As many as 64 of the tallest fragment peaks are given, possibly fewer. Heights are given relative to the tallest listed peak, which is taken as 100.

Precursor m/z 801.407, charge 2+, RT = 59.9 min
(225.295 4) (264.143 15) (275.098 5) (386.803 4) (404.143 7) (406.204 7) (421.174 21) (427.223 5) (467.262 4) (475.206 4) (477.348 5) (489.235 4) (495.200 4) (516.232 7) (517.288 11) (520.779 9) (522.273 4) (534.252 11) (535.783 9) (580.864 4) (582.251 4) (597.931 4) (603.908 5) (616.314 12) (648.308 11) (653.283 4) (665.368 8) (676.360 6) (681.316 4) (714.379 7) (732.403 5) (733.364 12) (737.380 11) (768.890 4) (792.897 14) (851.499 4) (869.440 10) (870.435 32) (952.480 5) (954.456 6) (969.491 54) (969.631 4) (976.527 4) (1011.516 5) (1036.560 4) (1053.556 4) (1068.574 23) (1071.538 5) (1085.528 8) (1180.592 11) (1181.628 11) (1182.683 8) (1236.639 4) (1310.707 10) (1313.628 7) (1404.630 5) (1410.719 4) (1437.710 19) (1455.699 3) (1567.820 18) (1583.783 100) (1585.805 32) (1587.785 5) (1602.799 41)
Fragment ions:
y5	517.288
y7 +TD	733.364
y8 +H	870.435
y9 +V	969.491
y10 +V	1068.574
y11 +L	1181.628
y12 +E	1310.707
y13++ +Y	737.380
b3 +QYE	421.174
b4 +L	534.252
b6 +VV	732.403
b7 +H	869.440
b9 +TD	1085.528
b11 +ID	1313.628
b13 +AA	1455.699
b2-NH3	275.098
b3-NH3	404.143
b6-H2O	714.379
b8-H2O	952.480
b10-H2O	1180.592
b11-H2O++	648.308
b13-H2O	1437.710
p-NH3++	792.897
Proposed peptide: QYELVVHTDIDAAK
Confidence: 99%
Molecular formula: C71H112N18O24 | Monoisotopic mass: 1600.8097 Da | Backbone bonds with an ion: 10 of 13 | Stretches of unproven order: T8-D9, I10-D11

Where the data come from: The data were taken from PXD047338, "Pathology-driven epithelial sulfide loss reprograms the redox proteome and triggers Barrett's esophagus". Sample: Homo sapiens. Sample conditions: material: esophageal biopsy. Peptides were generated by digestion with trypsin. MS/MS acquired on timsTOF Pro 2.